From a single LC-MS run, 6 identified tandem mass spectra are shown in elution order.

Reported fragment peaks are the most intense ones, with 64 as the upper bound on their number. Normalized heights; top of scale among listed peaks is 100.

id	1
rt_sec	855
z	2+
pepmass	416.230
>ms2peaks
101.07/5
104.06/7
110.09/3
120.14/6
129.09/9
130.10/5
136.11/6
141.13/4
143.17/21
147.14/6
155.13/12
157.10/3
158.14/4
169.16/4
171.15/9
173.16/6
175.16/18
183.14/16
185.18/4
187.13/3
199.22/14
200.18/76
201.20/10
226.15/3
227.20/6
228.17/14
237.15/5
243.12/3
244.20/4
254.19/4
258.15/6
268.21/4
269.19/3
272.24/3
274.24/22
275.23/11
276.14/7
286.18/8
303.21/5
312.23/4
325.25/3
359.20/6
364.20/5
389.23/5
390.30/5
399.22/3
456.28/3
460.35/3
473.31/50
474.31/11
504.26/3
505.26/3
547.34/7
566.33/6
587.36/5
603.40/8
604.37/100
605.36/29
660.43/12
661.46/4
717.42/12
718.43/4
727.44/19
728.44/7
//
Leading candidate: NLMGIQR - very strong
Theoretical neutral mass: 830.4433 Da
Backbone bonds with an ion: 5 of 6
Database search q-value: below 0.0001
From protein: phenylalanine--tRNA ligase (Nmar_1489, A9A4T1)
Organism: Nitrosopumilus maritimus
Fragment ions: 104.06 -> imm. M, 157.10 -> y1-H2O, 158.14 -> y1-NH3, 175.16 -> y1, 200.18 -> a2, 228.17 -> b2, 286.18 -> y2-NH3, 303.21 -> y2, 359.20 -> b3, 456.28 -> y4-NH3, 473.31 -> y4, 474.31 -> y4 iso1, 587.36 -> y5-NH3, 604.37 -> y5, 605.36 -> y5 iso1, 717.42 -> y6, 718.43 -> y6 iso1

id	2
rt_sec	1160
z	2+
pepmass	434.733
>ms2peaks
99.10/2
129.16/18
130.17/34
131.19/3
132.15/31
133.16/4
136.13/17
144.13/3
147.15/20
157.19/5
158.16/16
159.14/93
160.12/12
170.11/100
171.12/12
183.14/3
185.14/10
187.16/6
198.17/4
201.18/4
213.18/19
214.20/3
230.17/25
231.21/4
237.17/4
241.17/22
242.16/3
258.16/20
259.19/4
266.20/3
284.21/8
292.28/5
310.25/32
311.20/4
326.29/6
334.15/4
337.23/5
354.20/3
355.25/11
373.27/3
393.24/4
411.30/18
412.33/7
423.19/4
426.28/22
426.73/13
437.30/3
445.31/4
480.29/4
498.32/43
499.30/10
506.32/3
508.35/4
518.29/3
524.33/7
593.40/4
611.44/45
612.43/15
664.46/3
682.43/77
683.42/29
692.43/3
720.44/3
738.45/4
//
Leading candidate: WAISTYK - very strong
Theoretical neutral mass: 867.4491 Da
Backbone bonds with an ion: 6 of 6
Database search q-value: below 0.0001
From protein: Small ribosomal subunit protein uS12 (rps12, A9A466)
Organism: Nitrosopumilus maritimus
Fragment ions: 129.16 -> y1-H2O, 130.17 -> y1-NH3, 136.13 -> imm. Y, 147.15 -> y1, 230.17 -> a2, 258.16 -> b2, 292.28 -> y2-H2O, 310.25 -> y2, 393.24 -> y3-H2O, 411.30 -> y3, 412.33 -> y3 iso1, 480.29 -> y4-H2O, 498.32 -> y4, 499.30 -> y4 iso1, 593.40 -> y5-H2O, 611.44 -> y5, 612.43 -> y5 iso1, 664.46 -> y6-H2O, 682.43 -> y6, 683.42 -> y6 iso1

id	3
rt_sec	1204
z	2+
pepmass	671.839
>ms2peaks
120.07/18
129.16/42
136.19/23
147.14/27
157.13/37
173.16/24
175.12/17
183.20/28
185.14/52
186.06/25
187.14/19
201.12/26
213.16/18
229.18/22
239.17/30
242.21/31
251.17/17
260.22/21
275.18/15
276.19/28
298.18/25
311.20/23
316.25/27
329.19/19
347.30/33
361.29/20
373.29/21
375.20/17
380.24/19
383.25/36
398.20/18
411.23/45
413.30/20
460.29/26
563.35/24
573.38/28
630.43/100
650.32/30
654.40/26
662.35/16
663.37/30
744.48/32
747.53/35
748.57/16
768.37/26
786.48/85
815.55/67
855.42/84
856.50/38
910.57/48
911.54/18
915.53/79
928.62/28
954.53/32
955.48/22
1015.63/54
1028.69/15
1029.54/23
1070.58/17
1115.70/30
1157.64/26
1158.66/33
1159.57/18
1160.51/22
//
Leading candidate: ANSC[+57.0215]YTSSVIIK - strong
Theoretical neutral mass: 1341.6599 Da
Backbone bonds with an ion: 7 of 11
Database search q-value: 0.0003
From protein: Uncharacterized protein (Nmar_0999, A9A3G3)
Organism: Nitrosopumilus maritimus
Fragment ions: 129.16 -> y1-H2O, 136.19 -> imm. Y, 147.14 -> y1, 242.21 -> y2-H2O, 260.22 -> y2, 373.29 -> y3, 747.53 -> y7, 748.57 -> y7 iso1, 910.57 -> y8, 911.54 -> y8 iso1, 1070.58 -> y9, 1157.64 -> y10

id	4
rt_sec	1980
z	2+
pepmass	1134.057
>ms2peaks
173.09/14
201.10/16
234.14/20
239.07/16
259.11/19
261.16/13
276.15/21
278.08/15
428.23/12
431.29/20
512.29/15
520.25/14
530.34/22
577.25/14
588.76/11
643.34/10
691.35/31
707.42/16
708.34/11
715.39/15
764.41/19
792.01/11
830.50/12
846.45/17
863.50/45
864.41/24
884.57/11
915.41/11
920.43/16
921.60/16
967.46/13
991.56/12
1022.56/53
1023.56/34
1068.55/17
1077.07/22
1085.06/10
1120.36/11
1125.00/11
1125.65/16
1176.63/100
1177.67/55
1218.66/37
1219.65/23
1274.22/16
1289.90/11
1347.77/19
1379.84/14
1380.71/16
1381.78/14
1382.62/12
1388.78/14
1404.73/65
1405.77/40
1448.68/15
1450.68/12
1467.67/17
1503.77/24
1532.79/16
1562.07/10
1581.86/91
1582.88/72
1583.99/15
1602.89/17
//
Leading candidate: KYNMQVVGPNC[+57.0215]LGVMNLDSK - strong
Theoretical neutral mass: 2266.0908 Da
Backbone bonds with an ion: 6 of 19
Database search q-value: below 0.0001
From protein: 4-hydroxybutyrate--CoA ligase [ADP-forming] (Nmar_0206, A9A1Y1)
Organism: Nitrosopumilus maritimus
Fragment ions: 234.14 -> y2, 520.25 -> b4-NH3, 707.42 -> y6, 764.41 -> b6, 846.45 -> b7-NH3 or y8-NH3, 863.50 -> y8 or b7, 920.43 -> b8, 1125.00 -> prec-H2O^2, 1347.77 -> y12, 1404.73 -> y13, 1405.77 -> y13 iso1, 1503.77 -> y14, 1532.79 -> a14, 1602.89 -> y15

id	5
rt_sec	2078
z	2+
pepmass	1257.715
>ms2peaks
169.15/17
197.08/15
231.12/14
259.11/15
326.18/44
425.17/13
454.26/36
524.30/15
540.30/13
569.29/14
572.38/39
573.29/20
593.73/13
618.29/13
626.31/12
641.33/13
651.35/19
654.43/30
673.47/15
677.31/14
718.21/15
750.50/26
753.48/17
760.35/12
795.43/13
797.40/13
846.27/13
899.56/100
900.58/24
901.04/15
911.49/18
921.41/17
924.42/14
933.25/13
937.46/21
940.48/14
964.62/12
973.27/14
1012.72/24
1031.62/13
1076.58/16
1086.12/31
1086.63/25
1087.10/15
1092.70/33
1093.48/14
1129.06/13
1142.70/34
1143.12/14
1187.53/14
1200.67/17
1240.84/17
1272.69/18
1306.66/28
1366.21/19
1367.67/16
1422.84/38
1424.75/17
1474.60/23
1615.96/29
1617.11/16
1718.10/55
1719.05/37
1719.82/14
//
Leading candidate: TEIPVEKPVVPDVVIPETPSIQK - strong
Theoretical neutral mass: 2513.3993 Da
Backbone bonds with an ion: 9 of 22
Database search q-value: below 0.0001
From protein: Uncharacterized protein (Nmar_1522, A9A4W4)
Organism: Nitrosopumilus maritimus
Fragment ions: 231.12 -> b2, 326.18 -> b3-H2O, 540.30 -> b5, 572.38 -> y5, 641.33 -> a6, 651.35 -> b6-H2O, 654.43 -> y12-H2O^2, 673.47 -> y6, 797.40 -> b7, 899.56 -> y8, 900.58 -> y8 iso1, 1012.72 -> y9, 1086.12 -> y20^2, 1092.70 -> b10, 1142.70 -> y21^2, 1422.84 -> y13, 1615.96 -> b15, 1617.11 -> b15 iso1, 1718.10 -> y16, 1719.05 -> y16 iso1

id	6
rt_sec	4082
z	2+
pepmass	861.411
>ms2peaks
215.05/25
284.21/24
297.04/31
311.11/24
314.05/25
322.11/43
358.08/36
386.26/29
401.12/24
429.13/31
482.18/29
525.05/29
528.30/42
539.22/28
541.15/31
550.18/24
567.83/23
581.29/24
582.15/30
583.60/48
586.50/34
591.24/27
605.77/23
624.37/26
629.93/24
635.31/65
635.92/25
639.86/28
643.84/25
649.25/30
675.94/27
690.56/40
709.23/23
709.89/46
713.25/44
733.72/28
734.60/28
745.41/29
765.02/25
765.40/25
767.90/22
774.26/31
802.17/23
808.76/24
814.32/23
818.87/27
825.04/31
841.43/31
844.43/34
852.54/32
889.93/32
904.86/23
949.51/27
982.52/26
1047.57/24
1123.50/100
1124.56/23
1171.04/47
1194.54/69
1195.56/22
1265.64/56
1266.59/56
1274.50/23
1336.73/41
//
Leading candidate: GVTGAAAAFDPEPTDFR - strong
Theoretical neutral mass: 1720.8057 Da
Backbone bonds with an ion: 6 of 16
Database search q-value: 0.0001
Fragment ions: 322.11 -> y2, 386.26 -> b5, 528.30 -> b7, 581.29 -> b8-H2O, 635.31 -> y5, 852.54 -> prec-H2O^2, 1123.50 -> y9, 1124.56 -> y9 iso1, 1194.54 -> y10, 1195.56 -> y10 iso1, 1265.64 -> y11, 1336.73 -> y12

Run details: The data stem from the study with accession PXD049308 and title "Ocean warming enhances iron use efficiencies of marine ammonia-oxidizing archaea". Sample source (organism): Nitrosopumilus maritimus SCM1. Conditions of this sample: strain: SCM1; material: whole cells; medium: trace metal clean medium with 1 mM ammonia. Digestion: trypsin. MS instrument: Orbitrap Fusion. Expect fragment mass errors of up to 0.5 m/z.